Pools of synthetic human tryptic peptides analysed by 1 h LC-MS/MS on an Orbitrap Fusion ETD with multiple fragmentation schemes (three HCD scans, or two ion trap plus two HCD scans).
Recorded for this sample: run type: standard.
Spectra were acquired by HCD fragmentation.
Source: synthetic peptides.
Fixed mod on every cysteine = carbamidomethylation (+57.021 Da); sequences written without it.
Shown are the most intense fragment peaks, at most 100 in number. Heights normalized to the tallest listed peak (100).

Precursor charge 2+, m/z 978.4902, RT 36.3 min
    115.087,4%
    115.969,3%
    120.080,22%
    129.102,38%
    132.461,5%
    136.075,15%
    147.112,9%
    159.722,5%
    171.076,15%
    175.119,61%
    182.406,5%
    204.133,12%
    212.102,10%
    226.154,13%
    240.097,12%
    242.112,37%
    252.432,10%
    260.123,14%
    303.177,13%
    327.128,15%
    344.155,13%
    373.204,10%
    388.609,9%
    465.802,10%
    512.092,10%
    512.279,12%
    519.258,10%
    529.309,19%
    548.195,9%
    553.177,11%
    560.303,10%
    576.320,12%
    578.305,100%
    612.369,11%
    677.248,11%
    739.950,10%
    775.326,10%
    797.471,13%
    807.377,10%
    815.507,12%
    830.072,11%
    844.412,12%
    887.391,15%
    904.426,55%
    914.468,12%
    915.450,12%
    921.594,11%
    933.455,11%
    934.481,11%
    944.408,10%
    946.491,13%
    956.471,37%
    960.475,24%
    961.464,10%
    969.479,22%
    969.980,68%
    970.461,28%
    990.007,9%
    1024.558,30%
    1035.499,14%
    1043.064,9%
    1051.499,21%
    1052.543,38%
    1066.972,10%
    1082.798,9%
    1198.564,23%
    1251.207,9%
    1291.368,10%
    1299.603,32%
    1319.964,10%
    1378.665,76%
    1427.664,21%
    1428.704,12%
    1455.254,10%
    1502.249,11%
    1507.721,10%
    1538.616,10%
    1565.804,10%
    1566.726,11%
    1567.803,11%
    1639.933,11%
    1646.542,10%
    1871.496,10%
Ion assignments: 120.080 Imm-F, 171.076 b2-H2O, 175.119 y1, 212.102 internal PGG, 242.112 b3-H2O, 260.123 b3, 303.177 y2, 327.128 internal PGGD, 373.204 b4, 512.279 b5-NH3, 529.309 b5, 578.305 y4, 807.377 y7, 887.391 y8-NH3, 904.426 y8, 969.479 parent-H2O 2+, 969.980 parent-NH3 2+, 1024.558 a9, 1051.499 y9, 1052.543 b9, 1198.564 y10, 1299.603 y11, 1378.665 b13, 1427.664 y12, 1566.726 y13-NH3
Possible identities:
1) STAIRQTFFPGGDQFQR - almost certain
Mods: none; Chemical formula: C87H130N26O26; Calculated monoisotopic mass: 1954.9650 Da; Precursor mass error: +0.5 ppm; Explained intensity: 52%; Neutral mass: 1954.966 Da